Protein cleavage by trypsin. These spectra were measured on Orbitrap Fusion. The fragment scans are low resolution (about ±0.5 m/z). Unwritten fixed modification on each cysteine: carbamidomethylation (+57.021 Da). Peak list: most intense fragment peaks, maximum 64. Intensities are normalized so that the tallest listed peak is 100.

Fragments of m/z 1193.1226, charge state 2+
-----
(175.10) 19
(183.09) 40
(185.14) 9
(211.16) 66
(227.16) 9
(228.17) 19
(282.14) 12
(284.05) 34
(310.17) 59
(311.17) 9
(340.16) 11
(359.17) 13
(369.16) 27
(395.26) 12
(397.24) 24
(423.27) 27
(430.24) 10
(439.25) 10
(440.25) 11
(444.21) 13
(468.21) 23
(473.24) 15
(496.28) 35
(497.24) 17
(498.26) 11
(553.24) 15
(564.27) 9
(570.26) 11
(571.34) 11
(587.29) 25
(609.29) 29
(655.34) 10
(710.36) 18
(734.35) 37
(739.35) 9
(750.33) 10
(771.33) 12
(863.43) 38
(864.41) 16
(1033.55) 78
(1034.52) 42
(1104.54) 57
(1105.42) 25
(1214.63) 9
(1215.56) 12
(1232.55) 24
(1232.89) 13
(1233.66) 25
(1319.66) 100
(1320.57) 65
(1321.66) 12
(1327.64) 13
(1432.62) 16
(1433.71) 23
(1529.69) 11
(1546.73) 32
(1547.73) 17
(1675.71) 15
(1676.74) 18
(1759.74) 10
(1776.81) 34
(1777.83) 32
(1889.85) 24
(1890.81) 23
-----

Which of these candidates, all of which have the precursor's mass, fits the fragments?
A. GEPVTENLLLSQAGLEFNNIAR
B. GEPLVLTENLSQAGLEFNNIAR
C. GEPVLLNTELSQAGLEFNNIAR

Option B: GEPLVLTENLSQAGLEFNNIAR.

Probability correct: 99%
Peak identities:
175.10 y1+
228.17 y2-H2O+
284.05 b3+
359.17 y3+
369.16 a4+
397.24 b4+
468.21 a5+
473.24 y4+
496.28 b5+
570.26 y5-NH3+
587.29 y5+
609.29 b6+
710.36 b7+
734.35 y6+
863.43 y7+
864.41 y7+ iso1
1033.55 y9+
1034.52 y9+ iso1
1104.54 y10+
1105.42 y10+ iso1
1214.63 y11-H2O+
1215.56 y11-NH3+
1232.55 y11+
1319.66 y12+
1320.57 y12+ iso1
1432.62 y13+
1529.69 y14-NH3+
1546.73 y14+
1547.73 y14+ iso1
1675.71 y15+
1676.74 y15+ iso1
1759.74 y16-NH3+
1776.81 y16+
1777.83 y16+ iso1
1889.85 y17+
1890.81 y17+ iso1